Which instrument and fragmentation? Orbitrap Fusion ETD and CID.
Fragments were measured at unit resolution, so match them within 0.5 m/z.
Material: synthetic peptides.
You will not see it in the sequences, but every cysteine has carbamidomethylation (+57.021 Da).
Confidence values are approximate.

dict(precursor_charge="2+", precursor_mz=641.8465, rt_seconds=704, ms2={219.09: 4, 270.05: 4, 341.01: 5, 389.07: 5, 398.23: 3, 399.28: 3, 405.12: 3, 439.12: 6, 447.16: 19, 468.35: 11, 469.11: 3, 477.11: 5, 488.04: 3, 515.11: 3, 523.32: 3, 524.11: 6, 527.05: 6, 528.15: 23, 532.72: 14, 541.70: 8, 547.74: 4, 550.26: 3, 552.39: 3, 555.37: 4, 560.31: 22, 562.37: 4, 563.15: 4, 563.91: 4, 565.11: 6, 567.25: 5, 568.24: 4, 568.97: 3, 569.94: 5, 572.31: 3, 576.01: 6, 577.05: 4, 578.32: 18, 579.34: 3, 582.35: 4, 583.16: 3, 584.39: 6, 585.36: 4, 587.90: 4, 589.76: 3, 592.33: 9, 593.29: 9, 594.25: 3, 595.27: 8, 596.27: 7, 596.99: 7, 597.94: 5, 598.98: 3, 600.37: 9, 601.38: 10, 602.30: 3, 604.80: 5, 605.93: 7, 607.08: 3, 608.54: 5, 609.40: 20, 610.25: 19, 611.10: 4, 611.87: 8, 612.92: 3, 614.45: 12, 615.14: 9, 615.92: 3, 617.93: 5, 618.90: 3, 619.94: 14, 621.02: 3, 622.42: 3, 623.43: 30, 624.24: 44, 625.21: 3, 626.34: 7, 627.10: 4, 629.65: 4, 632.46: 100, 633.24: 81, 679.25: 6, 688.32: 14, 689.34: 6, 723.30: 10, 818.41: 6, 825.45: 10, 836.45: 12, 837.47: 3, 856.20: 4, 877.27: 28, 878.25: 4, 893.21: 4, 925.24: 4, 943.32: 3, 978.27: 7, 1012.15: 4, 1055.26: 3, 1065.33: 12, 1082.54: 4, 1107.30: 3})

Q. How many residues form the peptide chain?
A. Number of residues: 11.

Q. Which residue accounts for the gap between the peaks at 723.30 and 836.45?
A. Observed difference: 113.15. Matching residue: leucine or isoleucine (L/I). Residue mass: 113.08.

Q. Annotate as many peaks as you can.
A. y4 447.16, y8-H2O++ 468.35, y9-H2O++ 532.72, y5 560.31, b5 595.27, parent-H2O++ 632.46, y6 688.32, y6 M+1 689.34, b6 723.30, b7-H2O 818.41, y7 825.45, b7 836.45, b7 M+1 837.47, y9 1082.54

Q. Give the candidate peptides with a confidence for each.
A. SIEQHKLGTNR
Probability: 99%

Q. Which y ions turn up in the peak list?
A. y4, y5, y6, y7 and y9.